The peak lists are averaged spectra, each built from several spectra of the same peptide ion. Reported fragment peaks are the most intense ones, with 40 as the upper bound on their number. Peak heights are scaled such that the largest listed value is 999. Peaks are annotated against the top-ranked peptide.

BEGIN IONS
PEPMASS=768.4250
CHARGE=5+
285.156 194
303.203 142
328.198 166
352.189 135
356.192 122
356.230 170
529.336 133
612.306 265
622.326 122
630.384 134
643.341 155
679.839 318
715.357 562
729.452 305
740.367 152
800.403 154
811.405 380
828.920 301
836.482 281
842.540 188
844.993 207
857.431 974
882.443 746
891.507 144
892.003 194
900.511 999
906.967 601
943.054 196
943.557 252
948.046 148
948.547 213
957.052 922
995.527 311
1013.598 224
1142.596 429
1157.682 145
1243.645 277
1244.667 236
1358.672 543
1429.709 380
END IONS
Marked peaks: 900.511 (b17++), 857.431 (y18++), 957.052 (b18++), 882.443 (y9), 906.967 (y19++), 715.357 (y14++), 1358.672 (y13), 1142.596 (y11), 811.405 (y8), 1429.709 (y14), 679.839 (y13++), 995.527 (y10), 729.452 (b7), 828.920 (y17++), 836.482 (b16++), 1243.645 (y12), 612.306 (y6), 1244.667 (y12 M+1), 1013.598 (b19++), 948.547 (b18-H2O++ M+1), 285.156 (GGGI internal), 892.003 (b17-NH3++), 842.540 (b8), 800.403 (y16++), 740.367 (y7), 948.046 (b18-H2O++), 1157.682 (b11), 891.507 (b17-H2O++), 303.203 (y3), 630.384 (b6), 529.336 (b5), 622.326 (y12++)
Best candidate: VSTKLTVLDSLSKIADQLIVGGGIAN[+0.9840]TFIAAQGHDVGK, 99%
Elemental formula: C170H285N45O55
Theoretical neutral mass: 3837.0888 Da
Backbone bonds with an ion: 22 of 37
From protein: Phosphoglycerate kinase (pgk, P0A799)
Location: 194-231
Stretches of unproven order: V1-L5, D9-L11, S12-D16, G23-I24, G33-D35, V36-K38

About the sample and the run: The biological source of the sample is Escherichia coli. The fragments were produced by HCD.